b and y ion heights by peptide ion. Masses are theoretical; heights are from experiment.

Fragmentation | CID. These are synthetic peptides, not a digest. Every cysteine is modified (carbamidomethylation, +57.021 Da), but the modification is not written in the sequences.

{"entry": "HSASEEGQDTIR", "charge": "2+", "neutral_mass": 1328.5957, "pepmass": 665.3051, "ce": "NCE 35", "mz": [225.098,288.203,296.135,349.641,383.167,389.251,409.704,413.670,504.278,512.210,517.741,521.707,578.249,596.776,641.253,689.358,698.274,818.400,826.333,941.360,947.443,1034.475,1042.407,1105.512,1155.491,1192.544], "height": [38,1,6,1,5,39,3,2,10,13,9,2,3,2,33,35,2,34,10,29,17,56,5,100,7,48], "assignment": ["b2","y2","b3","b7^2","b4","y3","y7^2","b8^2","y4","b5","y9^2","b10^2","b11^2","y11^2","b6","y6","b7","y7","b8","b9","y8","y9","b10","y10","b11","y11"]}

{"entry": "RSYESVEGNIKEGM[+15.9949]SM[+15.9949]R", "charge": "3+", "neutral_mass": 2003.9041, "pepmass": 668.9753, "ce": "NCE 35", "mz": [312.143,361.677,371.647,407.204,409.186,426.198,435.694,492.236,511.731,536.246,549.258,556.222,568.273,577.768,613.243,623.278,632.320,642.290,696.841,722.347,725.352,735.340,742.286,798.870,842.386,851.389,870.381,881.393,908.411,915.904,924.909,983.465,1022.454,1097.508,1135.538,1263.633], "height": [1,1,2,3,4,4,16,11,4,16,26,4,20,45,37,18,5,100,34,33,6,10,71,4,4,60,46,3,16,4,17,3,54,2,53,3], "assignment": ["b5^2","b6^2","y6^2","b3","y3","b7^2","y7^2","y8^2","b9^2","b4","y9^2","y4","b10^2","y10^2","y5","b5","b11^2","y11^2","b12^2","b6","b13^2","y13^2","y6","b14^2","b15^2","b7","y7","y15^2","b8","b16^2","y16^2","y8","b9","y9","b10","b11"]}

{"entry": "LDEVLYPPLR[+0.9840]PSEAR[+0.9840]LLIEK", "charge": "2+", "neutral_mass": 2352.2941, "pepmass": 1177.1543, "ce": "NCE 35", "mz": [389.239,457.229,502.324,570.313,615.408,733.377,762.443,791.412,810.970,830.429,843.530,892.501,949.043,972.572,998.578,1040.566,1063.099,1104.102,1120.612,1156.657,1197.651,1313.742,1426.826,1510.779,1523.879,1620.932,1783.995,1965.069], "height": [1,3,2,3,2,25,1,1,70,1,1,10,4,1,2,12,1,1,2,87,3,7,1,2,5,100,3,1], "assignment": ["y3","b4","y4","b5","y5","b6","y13^2","b14^2","y14^2","b7","y7","y15^2","y16^2","y8","y17^2","b9","y18^2","b19^2","y19^2","y10","b10","y11","y12","b13","y13","y14","y15","b17"]}

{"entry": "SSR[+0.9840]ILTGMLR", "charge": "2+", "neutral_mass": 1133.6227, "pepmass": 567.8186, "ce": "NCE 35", "mz": [175.071,288.203,289.160,332.156,402.244,419.243,445.241,476.265,480.763,524.303,558.325,577.313,659.372,690.397,716.394,803.481,847.434,960.566], "height": [8,19,5,34,4,15,43,73,45,4,93,71,26,100,7,60,14,13], "assignment": ["b2","y2","y5^2","b3","y7^2","y3","b4","y4","b9^2","y9^2","b5","y5","b6","y6","b7","y7","b8","y8"]}

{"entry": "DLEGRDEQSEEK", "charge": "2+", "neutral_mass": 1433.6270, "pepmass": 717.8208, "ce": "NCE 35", "mz": [276.155,375.169,405.198,415.182,492.230,510.733,515.725,539.244,571.283,603.765,620.289,644.768,660.307,686.310,815.353,943.412,1030.444,1077.481,1159.486,1206.523,1288.529], "height": [24,2,4,4,18,2,1,10,10,19,12,3,100,73,10,37,8,5,76,7,36], "assignment": ["y2","y6^2","y3","b4","y4","y8^2","b9^2","y9^2","b5","y10^2","y5","b11^2","y11^2","b6","b7","b8","b9","y9","b10","y10","b11"]}

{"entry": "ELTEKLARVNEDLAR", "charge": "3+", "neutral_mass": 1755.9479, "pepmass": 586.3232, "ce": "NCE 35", "mz": [175.119,243.134,246.156,344.182,357.705,359.240,408.714,471.274,473.224,474.267,486.765,520.809,522.283,577.830,578.825,601.319,603.310,642.873,699.865,707.394,714.403,717.353,756.407,757.918,785.440,791.925,814.460,816.421], "height": [3,4,1,2,2,35,2,5,5,7,13,2,44,27,46,2,3,65,32,37,3,6,3,100,2,5,4,4], "assignment": ["y1","b2","y2","b3","b6^2","y3","y7^2","b8^2","b4","y4","y8^2","b9^2","y9^2","b10^2","y10^2","b5","y5","y11^2","b12^2","y12^2","b6","y6","b13^2","y13^2","b7","b14^2","y14^2","y7"]}

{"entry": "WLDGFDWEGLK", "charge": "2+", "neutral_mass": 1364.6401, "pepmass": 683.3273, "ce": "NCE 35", "mz": [260.197,300.171,317.218,415.198,446.261,472.219,533.746,590.288,619.287,632.340,734.314,747.367,894.436,920.394,951.457,1049.436,1066.484,1106.458,1179.568,1219.542], "height": [1,16,6,7,5,5,2,1,6,9,5,17,8,1,21,4,100,2,6,9], "assignment": ["y2","b2","y3","b3","y4","b4","y9^2","y10^2","b5","y5","b6","y6","y7","b7","y8","b8","y9","b9","y10","b10"]}

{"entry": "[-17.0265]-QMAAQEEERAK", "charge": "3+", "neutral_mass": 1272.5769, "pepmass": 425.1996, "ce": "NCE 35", "mz": [243.080,252.150,314.117,316.672,381.193,385.154,445.222,480.741,513.213,516.259], "height": [15,1,24,3,48,25,93,100,8,85], "assignment": ["b2","y4^2","b3","y5^2","y6^2","b4","y7^2","y8^2","b5","y9^2"]}

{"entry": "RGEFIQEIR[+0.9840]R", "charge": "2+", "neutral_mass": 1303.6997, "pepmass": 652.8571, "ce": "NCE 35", "mz": [214.130,332.204,343.172,366.195,430.717,445.288,487.259,490.241,574.331,603.325,702.389,731.383,815.473,860.426,962.542,973.510,1091.584,1130.595,1148.606], "height": [2,2,22,4,4,40,3,5,3,17,4,17,5,100,19,36,3,25,16], "assignment": ["b2","y2","b3","b6^2","b7^2","y3","b8^2","b4","y4","b5","y5","b6","y6","b7","y7","b8","y8","b9","y9"]}